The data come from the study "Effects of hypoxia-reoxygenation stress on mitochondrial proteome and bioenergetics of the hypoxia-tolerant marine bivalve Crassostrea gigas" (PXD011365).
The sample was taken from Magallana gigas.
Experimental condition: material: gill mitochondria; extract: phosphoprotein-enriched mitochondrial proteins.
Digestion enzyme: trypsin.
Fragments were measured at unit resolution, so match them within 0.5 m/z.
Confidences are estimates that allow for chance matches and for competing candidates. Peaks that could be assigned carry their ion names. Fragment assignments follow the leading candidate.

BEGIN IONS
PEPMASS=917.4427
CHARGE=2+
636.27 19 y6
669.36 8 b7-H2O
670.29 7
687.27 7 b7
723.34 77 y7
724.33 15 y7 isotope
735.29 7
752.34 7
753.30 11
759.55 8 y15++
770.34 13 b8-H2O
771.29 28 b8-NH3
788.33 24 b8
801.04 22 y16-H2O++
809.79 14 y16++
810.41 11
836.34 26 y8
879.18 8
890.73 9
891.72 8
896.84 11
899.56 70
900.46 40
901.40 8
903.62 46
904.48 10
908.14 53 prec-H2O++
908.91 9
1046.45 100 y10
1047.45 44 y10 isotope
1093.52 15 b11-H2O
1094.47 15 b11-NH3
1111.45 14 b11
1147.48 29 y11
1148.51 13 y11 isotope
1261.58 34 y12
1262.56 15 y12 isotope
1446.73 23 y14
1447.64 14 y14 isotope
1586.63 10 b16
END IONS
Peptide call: TNTAGQNTPLLSSDADTK [confident]
Modified residues: none
Elemental formula: C74H124N22O32
Source protein: Calcium-transporting ATPase (A0A8W8LZZ6)
Position in protein: 306-323